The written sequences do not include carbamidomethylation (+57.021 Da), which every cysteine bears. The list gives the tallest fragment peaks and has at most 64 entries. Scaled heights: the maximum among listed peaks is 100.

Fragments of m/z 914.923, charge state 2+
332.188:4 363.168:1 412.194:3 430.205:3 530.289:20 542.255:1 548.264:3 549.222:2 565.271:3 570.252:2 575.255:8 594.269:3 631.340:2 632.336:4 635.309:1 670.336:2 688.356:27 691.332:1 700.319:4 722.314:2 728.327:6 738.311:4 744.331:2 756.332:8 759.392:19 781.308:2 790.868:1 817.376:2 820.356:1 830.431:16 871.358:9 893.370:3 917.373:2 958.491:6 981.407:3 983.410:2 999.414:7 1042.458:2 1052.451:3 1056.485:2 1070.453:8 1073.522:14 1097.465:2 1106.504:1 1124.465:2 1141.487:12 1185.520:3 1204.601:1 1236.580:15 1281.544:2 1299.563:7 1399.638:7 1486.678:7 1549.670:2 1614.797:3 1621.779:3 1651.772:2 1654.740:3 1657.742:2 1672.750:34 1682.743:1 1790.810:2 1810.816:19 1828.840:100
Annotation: {"y3+": 332.19, "b4-H2O+": 412.19, "b4+": 430.21, "y5+": 530.29, "b5-H2O+": 575.26, "y6+": 631.34, "y7+": 688.36, "y13++": 700.32, "b6-H2O+": 738.31, "b6+": 756.33, "y8+": 759.39, "y9+": 830.43, "b7+": 871.36, "y10+": 958.49, "b8-H2O+": 981.41, "b8+": 999.41, "a9+": 1042.46, "b9-H2O+": 1052.45, "y11-NH3+": 1056.49, "b9+": 1070.45, "y11+": 1073.52, "b10-NH3+": 1124.47, "b10+": 1141.49, "y12+": 1236.58, "b12-H2O+": 1281.54, "b12+": 1299.56, "y13+": 1399.64, "y14+": 1486.68, "y15-H2O+": 1654.74, "y15+": 1672.75, "b16+": 1682.74, "precursor+": 1828.84}
Leading candidate: GVWSYYDQAAGTPTGQK - secure, 99%
Chemical formula: C82H117N21O27; Monoisotopic mass: 1827.8428 Da; Intensity explained: 81%; Protein: RRM domain-containing protein (PDIGIT_LOCUS13774, A0A9W4XR55); Organism: Periconia digitata; Precursor neutral mass: 1827.831 Da; Order taken from the database: G1-V2, P13-T14, G15-Q16

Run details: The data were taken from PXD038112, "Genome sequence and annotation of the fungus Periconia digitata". The sample is from Periconia digitata. Sample conditions: strain: Y3 (CNCM I-4278); material: mycelium. Proteins were subjected to digestion with trypsin. Tandem mass spectra were obtained on timsTOF Pro.